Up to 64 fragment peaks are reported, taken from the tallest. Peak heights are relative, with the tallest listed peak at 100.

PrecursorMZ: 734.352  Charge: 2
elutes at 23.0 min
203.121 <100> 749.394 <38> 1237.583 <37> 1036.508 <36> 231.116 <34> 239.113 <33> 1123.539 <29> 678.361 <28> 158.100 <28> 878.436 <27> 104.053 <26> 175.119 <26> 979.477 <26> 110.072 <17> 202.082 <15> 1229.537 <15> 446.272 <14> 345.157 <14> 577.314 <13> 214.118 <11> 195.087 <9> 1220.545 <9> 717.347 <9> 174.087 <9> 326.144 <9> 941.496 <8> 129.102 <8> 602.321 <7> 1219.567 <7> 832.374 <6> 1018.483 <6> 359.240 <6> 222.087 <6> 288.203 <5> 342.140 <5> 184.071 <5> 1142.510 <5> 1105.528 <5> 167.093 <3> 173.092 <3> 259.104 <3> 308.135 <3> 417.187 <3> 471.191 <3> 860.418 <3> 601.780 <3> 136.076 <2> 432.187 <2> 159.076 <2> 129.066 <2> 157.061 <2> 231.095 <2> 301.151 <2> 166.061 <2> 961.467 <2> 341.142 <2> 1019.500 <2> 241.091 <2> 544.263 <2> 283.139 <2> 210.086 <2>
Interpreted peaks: 175.119 = y1 +R | 288.203 = y2 +I | 359.240 = y3 +A | 446.272 = y4 +S | 577.314 = y5 +M | 678.361 = y6 +T | 749.394 = y7 +A | 878.436 = y8 +E | 979.477 = y9 +T | 1036.508 = y10 +G | 1123.539 = y11 +S | 1237.583 = y12 +N | 231.116 = b2 +MV | 345.157 = b3 +N | 432.187 = b4 +S | 860.418 = y8-H2O | 961.467 = y9-H2O | 1105.528 = y11-H2O | 1219.567 = y12-H2O | 1220.545 = y12-NH3 | 203.121 = a2 | 159.076 = int(GT) | 173.092 = int(AT) | 174.087 = int(NS-CO) | 184.071 = int(NS-H2O) | 202.082 = int(NS) | 214.118 = int(VN) | 231.095 = int(TE) | 241.091 = int(NSG-H2O) | 259.104 = int(NSG) | 283.139 = int(VNS-H2O) | 301.151 = int(VNS) | 104.053 = imm M
Peptide candidates:
  MVNSGTEATMSAIR: 99%
Monoisotopic mass: 1466.6857 Da; Intensity explained: 73%; Bonds covered: 12 of 13; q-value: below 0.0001; Neutral mass: 1466.689 Da; Stretches of unproven order: M1-V2

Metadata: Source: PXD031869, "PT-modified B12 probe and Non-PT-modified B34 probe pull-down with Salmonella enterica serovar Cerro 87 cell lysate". Taxonomy: Salmonella enterica subsp. enterica serovar Cerro. Conditions of this sample: strain: Cerro 87; material: cell lysate pull-down; medium: LB; treatment: PT-modified DNA probe B12 pull-down. The proteins underwent trypsin digestion. Acquisition instrument: Q Exactive.